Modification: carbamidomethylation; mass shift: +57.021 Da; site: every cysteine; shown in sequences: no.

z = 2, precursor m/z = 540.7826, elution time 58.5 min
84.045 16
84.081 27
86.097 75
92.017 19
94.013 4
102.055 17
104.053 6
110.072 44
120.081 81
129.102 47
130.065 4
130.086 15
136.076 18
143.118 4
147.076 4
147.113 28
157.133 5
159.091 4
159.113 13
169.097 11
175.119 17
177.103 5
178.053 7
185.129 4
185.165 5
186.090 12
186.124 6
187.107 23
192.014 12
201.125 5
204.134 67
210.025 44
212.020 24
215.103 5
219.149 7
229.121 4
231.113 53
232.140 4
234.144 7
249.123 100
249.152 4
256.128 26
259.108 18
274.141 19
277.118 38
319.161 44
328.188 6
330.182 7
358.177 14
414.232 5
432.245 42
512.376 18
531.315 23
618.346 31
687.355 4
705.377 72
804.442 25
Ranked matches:
1) EFVSSVLDGK: 99%
Modifications: none | Formula: C48H77N11O17 | Error: +0.7 ppm | Bonds covered: 8 of 9 | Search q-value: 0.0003 | Protein match: Protein disulfide-isomerase (DPMN_032325, A0A9D4M3R1) | Taxon: Dreissena polymorpha | Neutral mass: 1079.551 Da | Residues whose order the peaks leave open: E1-F2
Peak identities:
| m/z | ion |
|---|---|
| 147.113 | y1 |
| 204.134 | y2 |
| 319.161 | y3 |
| 432.245 | y4 |
| 531.315 | y5 |
| 618.346 | y6 |
| 705.377 | y7 |
| 804.442 | y8 |
| 277.118 | b2 |
| 129.102 | y1-H2O |
| 130.086 | y1-NH3 |
| 186.124 | y2-H2O |
| 187.107 | y2-NH3 |
| 414.232 | y4-H2O |
| 259.108 | b2-H2O |
| 358.177 | b3-H2O |
| 102.055 | a1 |
| 249.123 | a2 |
| 256.128 | internal VSS-H2O |
| 274.141 | internal VSS |
| 328.188 | internal VLD |
| 84.045 | E-H2O immonium |
| 84.081 | K-NH3 immonium |
| 86.097 | L/I immonium |
| 120.081 | F immonium |

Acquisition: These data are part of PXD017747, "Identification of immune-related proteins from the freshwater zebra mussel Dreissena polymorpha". The sample comes from Dreissena polymorpha. Digestion enzyme: trypsin. Instrument of acquisition: Q Exactive HF.